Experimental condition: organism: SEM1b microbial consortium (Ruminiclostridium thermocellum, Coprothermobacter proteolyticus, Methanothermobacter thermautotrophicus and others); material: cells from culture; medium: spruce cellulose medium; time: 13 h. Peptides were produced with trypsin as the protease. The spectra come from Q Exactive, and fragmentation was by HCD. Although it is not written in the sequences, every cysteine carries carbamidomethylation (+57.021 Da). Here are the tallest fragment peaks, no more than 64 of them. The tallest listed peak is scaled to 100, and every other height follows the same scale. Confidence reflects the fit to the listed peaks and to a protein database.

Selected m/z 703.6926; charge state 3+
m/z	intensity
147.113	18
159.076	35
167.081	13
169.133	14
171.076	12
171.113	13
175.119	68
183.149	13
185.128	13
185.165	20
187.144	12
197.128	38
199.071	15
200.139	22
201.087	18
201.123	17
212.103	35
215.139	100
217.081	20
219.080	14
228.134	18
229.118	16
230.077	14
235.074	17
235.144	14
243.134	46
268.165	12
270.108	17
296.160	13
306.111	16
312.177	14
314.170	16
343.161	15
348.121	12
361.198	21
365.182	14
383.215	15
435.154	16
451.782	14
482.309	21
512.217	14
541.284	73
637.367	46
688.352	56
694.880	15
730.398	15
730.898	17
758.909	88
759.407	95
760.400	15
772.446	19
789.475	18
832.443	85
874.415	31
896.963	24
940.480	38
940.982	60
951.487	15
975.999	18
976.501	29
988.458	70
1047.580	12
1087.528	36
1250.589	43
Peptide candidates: {"ASASQ[Deamidated]FGADELEIPTFLRR": "very strong"}
Formula: C93H145N25O31; Calculated monoisotopic mass: 2108.0538 Da; Share of listed intensity explained: 40%; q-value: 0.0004; Protein match: Cell division protein FtsZ (ftsZ, A3DCK4); Species: Acetivibrio thermocellus; Order not shown by the fragments: A1-S2, E10-E12, P14-R18
Identified fragments: b2 (159.076); y1 (175.119); b3-H2O (212.103); y7++ (451.782); y10++ (637.367); y11++ (694.880); y12++ (730.398); y12++ 13C (730.898); y13++ (758.909); y13++ 13C (759.407); y6-NH3 (772.446); y6 (789.475); y14++ (832.443); y15++ (896.963); y16++ (940.480); y16++ 13C (940.982); y17++ (975.999); y17++ 13C (976.501)